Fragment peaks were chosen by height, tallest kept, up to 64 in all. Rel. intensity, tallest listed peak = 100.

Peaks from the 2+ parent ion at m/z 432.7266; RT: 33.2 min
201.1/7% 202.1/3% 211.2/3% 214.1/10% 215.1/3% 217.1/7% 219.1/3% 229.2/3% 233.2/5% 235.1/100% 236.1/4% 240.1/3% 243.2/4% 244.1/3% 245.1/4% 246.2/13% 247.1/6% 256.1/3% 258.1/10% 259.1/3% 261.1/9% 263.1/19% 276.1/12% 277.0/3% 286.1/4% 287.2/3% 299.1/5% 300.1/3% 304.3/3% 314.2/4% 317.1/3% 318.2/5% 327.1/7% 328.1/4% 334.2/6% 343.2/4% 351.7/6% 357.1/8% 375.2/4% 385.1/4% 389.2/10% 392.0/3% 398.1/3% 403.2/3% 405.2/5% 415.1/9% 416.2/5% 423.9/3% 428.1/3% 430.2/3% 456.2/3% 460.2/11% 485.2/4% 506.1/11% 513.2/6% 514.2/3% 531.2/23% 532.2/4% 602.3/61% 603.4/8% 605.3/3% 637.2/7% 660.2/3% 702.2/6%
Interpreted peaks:
y2: 276.1
y3: 389.2
y4: 460.2
y5: 531.2
y6: 602.3
b2: 263.1
b3: 334.2
b4: 405.2
y2-18: 258.1
y5-18: 513.2
b2-18: 245.1
a2: 235.1
y5 M+1: 532.2
y6 M+1: 603.4
Best candidate: DFAAALEK
Conf.: 99%
Precursor mass error: -0.3 ppm | Intensity explained: 54% | Backbone bonds with an ion: 5 of 7 | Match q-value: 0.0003 | Protein: Chemotaxis protein methyltransferase (cheR, P31105) | Position in protein: 45-52 | Species: Bacillus subtilis | Residues the ladder does not order: D1-F2, E7-K8

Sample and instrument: Sample: Bacillus subtilis subsp. subtilis NCIB 3610 = ATCC 6051 = DSM 10. Experimental condition: strain: NCIB 3610; material: pellicle biofilm cells; time: 32 h. Proteins were proteolysed with trypsin. Fragmentation technique: HCD. The fragment scans are low resolution (about ±0.5 m/z).